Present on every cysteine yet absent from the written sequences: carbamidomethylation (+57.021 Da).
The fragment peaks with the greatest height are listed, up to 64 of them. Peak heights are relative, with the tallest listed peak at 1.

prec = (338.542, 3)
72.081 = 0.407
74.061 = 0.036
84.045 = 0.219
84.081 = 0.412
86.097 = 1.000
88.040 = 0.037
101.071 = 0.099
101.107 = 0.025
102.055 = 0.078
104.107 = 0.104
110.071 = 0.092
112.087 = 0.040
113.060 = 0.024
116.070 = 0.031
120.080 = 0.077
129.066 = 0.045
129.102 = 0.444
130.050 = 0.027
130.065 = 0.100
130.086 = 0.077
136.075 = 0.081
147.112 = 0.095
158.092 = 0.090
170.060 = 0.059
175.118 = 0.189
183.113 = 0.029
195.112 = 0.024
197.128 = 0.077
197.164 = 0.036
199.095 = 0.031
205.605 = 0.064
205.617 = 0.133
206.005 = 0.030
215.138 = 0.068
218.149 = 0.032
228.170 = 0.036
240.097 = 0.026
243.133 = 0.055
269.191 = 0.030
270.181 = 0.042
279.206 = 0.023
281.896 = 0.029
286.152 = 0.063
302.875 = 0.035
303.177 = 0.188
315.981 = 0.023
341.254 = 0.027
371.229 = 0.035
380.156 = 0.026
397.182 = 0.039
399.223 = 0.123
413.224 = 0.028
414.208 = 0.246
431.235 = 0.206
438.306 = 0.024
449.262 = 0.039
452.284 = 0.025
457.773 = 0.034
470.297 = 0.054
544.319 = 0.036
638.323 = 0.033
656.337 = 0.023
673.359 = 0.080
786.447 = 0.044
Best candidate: VKLEIQQR 99%
Theoretical neutral mass: 1012.6029 Da | Bond coverage: 7 of 7 | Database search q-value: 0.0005 | Taxon: Mus musculus
Fragment assignments:
72.081 = 0.407 imm(V)
74.061 = 0.036 ?
84.045 = 0.219 imm(E-18)
84.081 = 0.412 imm(K-17)
86.097 = 1.000 imm(L/I)
88.040 = 0.037 ?
101.071 = 0.099 imm(Q)
101.107 = 0.025 imm(K)
102.055 = 0.078 imm(E)
104.107 = 0.104 ?
110.071 = 0.092 ?
112.087 = 0.040 imm(R-17)
113.060 = 0.024 ?
116.070 = 0.031 ?
120.080 = 0.077 ?
129.066 = 0.045 ?
129.102 = 0.444 ?
130.050 = 0.027 ?
130.065 = 0.100 ?
130.086 = 0.077 ?
136.075 = 0.081 ?
147.112 = 0.095 ?
158.092 = 0.090 y1-17
170.060 = 0.059 ?
175.118 = 0.189 y1
183.113 = 0.029 ?
195.112 = 0.024 ?
197.128 = 0.077 ?
197.164 = 0.036 ?
199.095 = 0.031 ?
205.605 = 0.064 ?
205.617 = 0.133 ?
206.005 = 0.030 ?
215.138 = 0.068 int(LE-28)
218.149 = 0.032 ?
228.170 = 0.036 b2
240.097 = 0.026 ?
243.133 = 0.055 int(LE)
269.191 = 0.030 ?
270.181 = 0.042 ?
279.206 = 0.023 ?
281.896 = 0.029 ?
286.152 = 0.063 y2-17
302.875 = 0.035 ?
303.177 = 0.188 y2
315.981 = 0.023 ?
341.254 = 0.027 b3
371.229 = 0.035 int(KLE)
380.156 = 0.026 ?
397.182 = 0.039 ?
399.223 = 0.123 ?
413.224 = 0.028 y3-18
414.208 = 0.246 y3-17
431.235 = 0.206 y3
438.306 = 0.024 ?
449.262 = 0.039 y7-17^2
452.284 = 0.025 b4-18
457.773 = 0.034 y7^2
470.297 = 0.054 b4
544.319 = 0.036 y4
638.323 = 0.033 ?
656.337 = 0.023 y5-17
673.359 = 0.080 y5
786.447 = 0.044 y6

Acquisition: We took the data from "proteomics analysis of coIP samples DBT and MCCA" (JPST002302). Species: Mus musculus. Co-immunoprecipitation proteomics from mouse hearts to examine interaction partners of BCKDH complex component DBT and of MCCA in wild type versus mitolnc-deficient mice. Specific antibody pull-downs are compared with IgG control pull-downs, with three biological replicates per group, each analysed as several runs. Sample details: treatment: anti-MCCA antibody pull-down. Enzymatic digestion was performed using trypsin. MS instrument: Q Exactive | fragmentation: HCD.